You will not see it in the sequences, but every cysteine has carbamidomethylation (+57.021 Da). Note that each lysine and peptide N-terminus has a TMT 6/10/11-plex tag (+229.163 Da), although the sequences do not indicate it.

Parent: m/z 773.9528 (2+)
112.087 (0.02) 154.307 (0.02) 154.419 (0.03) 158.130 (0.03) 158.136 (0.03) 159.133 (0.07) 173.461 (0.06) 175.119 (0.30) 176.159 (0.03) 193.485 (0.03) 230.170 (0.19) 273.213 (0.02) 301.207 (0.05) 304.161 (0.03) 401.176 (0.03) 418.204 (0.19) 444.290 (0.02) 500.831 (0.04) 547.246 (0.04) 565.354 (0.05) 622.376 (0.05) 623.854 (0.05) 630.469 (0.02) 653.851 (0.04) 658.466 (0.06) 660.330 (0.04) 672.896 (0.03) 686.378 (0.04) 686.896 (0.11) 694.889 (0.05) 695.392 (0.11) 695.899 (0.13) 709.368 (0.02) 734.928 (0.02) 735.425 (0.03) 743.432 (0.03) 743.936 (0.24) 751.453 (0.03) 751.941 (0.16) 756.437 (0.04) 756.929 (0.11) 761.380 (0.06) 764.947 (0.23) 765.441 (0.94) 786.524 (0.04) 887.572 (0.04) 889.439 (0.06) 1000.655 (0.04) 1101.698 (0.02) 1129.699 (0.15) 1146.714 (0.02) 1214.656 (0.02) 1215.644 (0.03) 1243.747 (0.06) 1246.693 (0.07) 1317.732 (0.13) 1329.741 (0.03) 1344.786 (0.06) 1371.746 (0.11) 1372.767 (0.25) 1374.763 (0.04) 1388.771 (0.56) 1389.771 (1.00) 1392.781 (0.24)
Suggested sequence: AKQTLENER
Chance of being right: 99%
Formula: C60[13C]8H117N17[15N]2O21
Monoisotopic mass: 1545.8881 Da
Precursor mass error: +1.9 ppm
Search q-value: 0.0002
Source protein: Myosin-9 (MYH9, P35579)
Taxon: Homo sapiens
Measured neutral mass: 1545.891 Da
Residues the ladder does not order: none
Assigned peaks: y1 (175.119), y2 (304.161), y3 (418.204), y4 (547.246), y5 (660.330), y6 (761.380), y7 (889.439), y8 (1246.693), y8 2+ (623.854), b1 (301.207), b2 (658.466), b3 (786.524), b4 (887.572), b4 2+ (444.290), b5 (1000.655), b5 2+ (500.831), b6 (1129.699), b6 2+ (565.354), b7 (1243.747), b7 2+ (622.376), b8 2+ (686.896), y3-NH3 (401.176), a1 (273.213), a2 (630.469), a6 (1101.698), precursor-H2O 2+ (764.947), precursor-NH3 2+ (765.441), imm(R-NH3) (112.087), intact tag (230.170)

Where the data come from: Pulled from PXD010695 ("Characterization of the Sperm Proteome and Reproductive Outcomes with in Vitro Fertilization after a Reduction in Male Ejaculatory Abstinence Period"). The biological source of the sample is Homo sapiens. Conditions of this sample: material: sperm from semen; clinical group: normal. Protein cleavage by trypsin. Fragment spectra were generated by HCD and measured on Orbitrap Fusion.